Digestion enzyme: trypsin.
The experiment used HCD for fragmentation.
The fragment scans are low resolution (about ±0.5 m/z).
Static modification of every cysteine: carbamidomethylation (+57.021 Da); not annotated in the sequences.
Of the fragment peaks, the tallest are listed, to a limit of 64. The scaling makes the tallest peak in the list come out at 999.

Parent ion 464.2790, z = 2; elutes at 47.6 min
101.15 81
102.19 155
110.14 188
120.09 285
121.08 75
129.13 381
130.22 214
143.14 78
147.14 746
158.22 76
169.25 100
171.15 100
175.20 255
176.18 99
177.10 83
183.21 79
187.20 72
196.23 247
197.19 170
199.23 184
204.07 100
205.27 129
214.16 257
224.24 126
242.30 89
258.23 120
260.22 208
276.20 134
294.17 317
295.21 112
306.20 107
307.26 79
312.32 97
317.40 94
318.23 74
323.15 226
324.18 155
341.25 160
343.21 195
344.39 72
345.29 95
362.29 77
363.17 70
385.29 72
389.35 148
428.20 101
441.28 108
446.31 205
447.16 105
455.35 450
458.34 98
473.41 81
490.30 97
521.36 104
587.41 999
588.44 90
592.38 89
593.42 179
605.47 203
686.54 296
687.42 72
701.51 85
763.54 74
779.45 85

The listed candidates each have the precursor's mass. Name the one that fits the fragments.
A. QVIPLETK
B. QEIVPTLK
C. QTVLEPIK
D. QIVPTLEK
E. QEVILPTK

D; QIVPTLEK. The counts of b and y ions that match are 5 for A, 4 for B, 2 for C, 10 for D and 4 for E.

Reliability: 99%
Peaks accounted for:
101.15  a1
129.13  y1-H2O
147.14  y1
214.16  a2
224.24  b2-H2O
242.30  b2
258.23  y2-H2O
276.20  y2
294.17  y5^2+
341.25  b3
389.35  y3
455.35  p-H2O^2+
490.30  y4
521.36  b5-H2O
587.41  y5
588.44  y5 M+1
686.54  y6
687.42  y6 M+1
763.54  b7-H2O